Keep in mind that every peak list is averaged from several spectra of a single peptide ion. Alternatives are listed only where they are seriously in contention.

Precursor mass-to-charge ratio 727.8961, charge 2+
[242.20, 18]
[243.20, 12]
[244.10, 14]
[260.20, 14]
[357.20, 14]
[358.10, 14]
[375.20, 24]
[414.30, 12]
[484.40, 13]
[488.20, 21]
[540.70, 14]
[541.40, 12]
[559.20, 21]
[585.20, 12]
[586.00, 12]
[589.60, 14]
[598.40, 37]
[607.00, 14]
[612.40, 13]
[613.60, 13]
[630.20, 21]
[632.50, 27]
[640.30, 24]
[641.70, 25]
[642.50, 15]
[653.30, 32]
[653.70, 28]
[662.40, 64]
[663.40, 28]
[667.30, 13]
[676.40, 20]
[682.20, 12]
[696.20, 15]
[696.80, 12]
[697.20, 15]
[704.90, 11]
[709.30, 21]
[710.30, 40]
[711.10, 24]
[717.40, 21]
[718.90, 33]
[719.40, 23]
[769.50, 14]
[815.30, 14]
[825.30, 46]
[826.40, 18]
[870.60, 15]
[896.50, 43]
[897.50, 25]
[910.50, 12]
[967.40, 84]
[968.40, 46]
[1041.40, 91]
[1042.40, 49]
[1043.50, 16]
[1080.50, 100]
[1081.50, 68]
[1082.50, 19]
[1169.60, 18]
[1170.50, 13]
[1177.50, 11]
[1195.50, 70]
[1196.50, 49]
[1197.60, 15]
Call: ATLKPEGQAALDQL
Confidence: 99%
Molecular formula: C63H107N17O22 | Intensity explained: 62% | Bonds covered: 10 of 13 | Protein match: Outer membrane protein A (ompA, P0A910) | Location: 228-241 | Species: Escherichia coli | Order not fixed by the main ion series: A1-L3, P5-E6
Identified fragments: 260.20: y2; 375.20: y3; 414.30: b4; 488.20: y4; 559.20: y5; 585.20: y11++; 598.40: b12++; 630.20: y6; 640.30: b6; 662.40: b13++; 697.20: b7; 718.90: parent-H2O++; 815.30: y8; 825.30: b8; 826.40: b8 iso1; 896.50: b9; 897.50: b9 iso1; 967.40: b10; 968.40: b10 iso1; 1041.40: y10; 1042.40: y10 iso1; 1080.50: b11; 1081.50: b11 iso1; 1169.60: y11; 1170.50: y11 iso1; 1177.50: b12-H2O; 1195.50: b12; 1196.50: b12 iso1

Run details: Taxonomy: Escherichia coli. Fragmentation technique: CID. Expect fragment mass errors of up to 0.5 m/z.